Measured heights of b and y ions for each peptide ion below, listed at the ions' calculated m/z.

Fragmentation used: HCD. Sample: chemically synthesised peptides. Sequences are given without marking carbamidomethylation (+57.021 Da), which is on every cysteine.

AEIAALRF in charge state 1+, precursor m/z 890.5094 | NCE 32
201.09: 37 "b2"
314.17: 58 "b3"
322.19: 20 "y2"
385.21: 62 "b4"
435.27: 9 "y3"
456.25: 74 "b5"
506.31: 7 "y4"
569.33: 9 "b6"
577.35: 7 "y5"
690.43: 100 "y6"
725.43: 48 "b7"

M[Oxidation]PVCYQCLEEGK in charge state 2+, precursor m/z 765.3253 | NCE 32
147.11: 19 "y1"
204.13: 77 "y2"
245.10: 48 "b2"
333.18: 44 "y3"
344.16: 60 "b3"
462.22: 41 "y4"
504.19: 10 "b4"
575.30: 24 "y5"
593.75: 10 "y9++"
643.28: 4 "y10++"
667.26: 5 "b5"
691.81: 35 "y11++"
735.33: 52 "y6"
795.32: 7 "b6"
863.39: 43 "y7"
955.35: 6 "b7"
1026.46: 58 "y8"
1068.43: 3 "b8"
1186.49: 100 "y9"
1197.47: 3 "b9"
1285.56: 31 "y10"
1382.61: 13 "y11"

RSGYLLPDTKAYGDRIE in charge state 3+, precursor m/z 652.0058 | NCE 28
476.25: 17 "y8++"
526.77: 100 "y9++"
577.31: 25 "b5"
589.29: 33 "y5"
601.83: 33 "b11++"
632.81: 42 "y11++"
690.39: 75 "b6"
752.36: 50 "y6"
823.39: 75 "y7"
902.47: 67 "b8"
1003.52: 17 "b9"

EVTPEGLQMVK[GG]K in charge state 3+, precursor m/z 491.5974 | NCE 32
147.11: 21 "y1"
229.12: 26 "b2"
330.17: 7 "b3"
389.25: 88 "y2"
488.32: 61 "y3"
572.31: 100 "y9++"
613.28: 19 "b6"
619.36: 83 "y4"
622.84: 23 "y10++"
672.37: 3 "y11++"
726.37: 6 "b7"
747.42: 39 "y5"
860.50: 14 "y6"
917.52: 56 "y7"
1046.57: 26 "y8"

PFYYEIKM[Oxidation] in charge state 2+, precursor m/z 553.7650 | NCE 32
166.05: 100 "y1"
245.13: 72 "b2"
294.15: 52 "y2"
407.23: 30 "y3"
408.19: 21 "b3"
536.27: 12 "y4"
571.26: 6 "b4"
699.34: 22 "y5"
700.30: 17 "b5"
862.40: 32 "y6"
1009.47: 14 "y7"

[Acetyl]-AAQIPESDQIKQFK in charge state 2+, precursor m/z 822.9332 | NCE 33
147.11: 4 "y1"
185.09: 66 "b2"
294.18: 6 "y2"
313.15: 100 "b3"
422.24: 7 "y3"
426.23: 11 "b4"
497.27: 3 "y8++"
550.33: 24 "y4"
561.79: 3 "y9++"
610.32: 43 "y10++"
663.42: 8 "y5"
666.86: 6 "y11++"
791.48: 9 "y6"
906.50: 3 "y7"
993.54: 13 "y8"
1122.58: 7 "y9"
1219.63: 98 "y10"
1332.72: 7 "y11"

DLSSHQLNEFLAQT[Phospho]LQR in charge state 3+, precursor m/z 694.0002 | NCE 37
175.12: 53 "y1"
229.12: 29 "b2"
303.18: 32 "y2"
398.69: 8 "y6++"
416.26: 27 "y3"
512.74: 14 "b9++"
540.24: 14 "b5"
586.27: 7 "b10++"
668.30: 48 "b6"
725.33: 7 "y5"
781.38: 44 "b7"
796.37: 69 "y6"
895.43: 40 "b8"
909.46: 27 "y7"
1024.47: 100 "b9"
1171.54: 27 "b10"

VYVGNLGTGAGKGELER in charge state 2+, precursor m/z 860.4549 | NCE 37
175.12: 27 "y1"
263.14: 85 "b2"
304.16: 5 "y2"
362.21: 5 "b3"
417.25: 19 "y3"
419.23: 4 "b4"
458.75: 4 "y9++"
509.27: 5 "y10++"
533.27: 4 "b5"
537.78: 10 "y11++"
546.29: 4 "y4"
594.32: 7 "y12++"
603.31: 30 "y5"
646.36: 3 "b6"
651.34: 3 "y13++"
679.85: 9 "y14++"
729.39: 6 "y15++"
731.40: 8 "y6"
788.43: 27 "y7"
810.92: 1 "y16++"
859.46: 13 "y8"
916.48: 41 "y9"
1017.53: 26 "y10"
1074.55: 100 "y11"
1187.64: 22 "y12"
1301.68: 11 "y13"
1358.70: 42 "y14"
1457.77: 16 "y15"

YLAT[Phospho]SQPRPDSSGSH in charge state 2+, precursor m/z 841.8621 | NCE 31
156.08: 48 "y1"
243.11: 8 "y2"
277.15: 28 "b2"
300.13: 5 "y3"
348.19: 9 "b3"
474.19: 17 "y5"
577.76: 19 "y11++"
686.27: 11 "y7"
842.38: 100 "y8"
939.43: 66 "y9"
1154.52: 23 "y11"

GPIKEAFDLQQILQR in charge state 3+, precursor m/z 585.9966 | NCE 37
155.08: 19 "b2"
175.12: 34 "y1"
268.17: 10 "b3"
303.18: 28 "y2"
396.26: 7 "b4"
416.26: 76 "y3"
429.72: 11 "b8++"
486.26: 3 "b9++"
507.29: 7 "y8++"
525.30: 13 "b5"
529.35: 69 "y4"
550.29: 1 "b10++"
596.34: 19 "b6"
657.40: 100 "y5"
743.41: 14 "b7"
785.46: 39 "y6"
858.44: 68 "b8"
898.55: 5 "y7"
971.52: 17 "b9"
1013.57: 3 "y8"
1099.58: 6 "b10"
1227.64: 2 "b11"